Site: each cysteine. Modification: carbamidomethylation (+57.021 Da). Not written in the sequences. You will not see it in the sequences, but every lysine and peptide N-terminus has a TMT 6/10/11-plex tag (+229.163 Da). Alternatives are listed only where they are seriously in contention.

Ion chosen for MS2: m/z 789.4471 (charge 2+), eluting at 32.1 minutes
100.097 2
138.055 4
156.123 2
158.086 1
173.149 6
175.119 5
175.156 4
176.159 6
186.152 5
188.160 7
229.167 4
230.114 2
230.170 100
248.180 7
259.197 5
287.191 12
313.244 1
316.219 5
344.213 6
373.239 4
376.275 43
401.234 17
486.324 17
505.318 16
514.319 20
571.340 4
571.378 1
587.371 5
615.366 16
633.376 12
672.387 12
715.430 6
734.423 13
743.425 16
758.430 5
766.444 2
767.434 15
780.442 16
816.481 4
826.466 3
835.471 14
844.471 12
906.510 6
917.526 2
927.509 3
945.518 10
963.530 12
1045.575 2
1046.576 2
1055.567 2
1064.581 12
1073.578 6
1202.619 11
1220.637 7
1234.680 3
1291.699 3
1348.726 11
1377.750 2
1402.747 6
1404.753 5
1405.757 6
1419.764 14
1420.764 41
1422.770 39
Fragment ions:
376.275	y(1) +K
505.318	y(2) +E
633.376	y(3) +Q
734.423	y(4) +T
835.471	y(5) +T
906.510	y(6) +A
963.530	y(7) +G
1064.581	y(8) +T
1234.680	y(10) +GL
1291.699	y(11) +G
287.191	b(1) +G
344.213	b(2) +G
401.234	b(3) +G
514.319	b(4) +L
615.366	b(5) +T
672.387	b(6) +G
743.425	b(7) +A
844.471	b(8) +T
945.518	b(9) +T
1073.578	b(10) +Q
1202.619	b(11) +E
1046.576	y(8)-H2O
826.466	b(8)-H2O
927.509	b(9)-H2O
1055.567	b(10)-H2O
259.197	a(1)
316.219	a(2)
373.239	a(3)
486.324	a(4)
587.371	a(5)
715.430	a(7)
816.481	a(8)
917.526	a(9)
780.442	precursor-H2O^2
230.114	int TQ
230.170	cleaved tag
Leading candidate: GGGLTGATTQEK
Match confidence: almost certain
Modified residues: only the fixed ones
Elemental formula: C61[13C]8H118N16[15N]2O23
Monoisotopic mass: 1576.8826 Da
Share of listed intensity explained: 68%
Species: Oreochromis niloticus
Neutral mass: 1576.880 Da

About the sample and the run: Material from Oreochromis niloticus niloticus was analysed. Recorded for this sample: fraction: 10. The proteins underwent trypsin digestion. The instrument in this experiment was Q Exactive; ions were fragmented by HCD.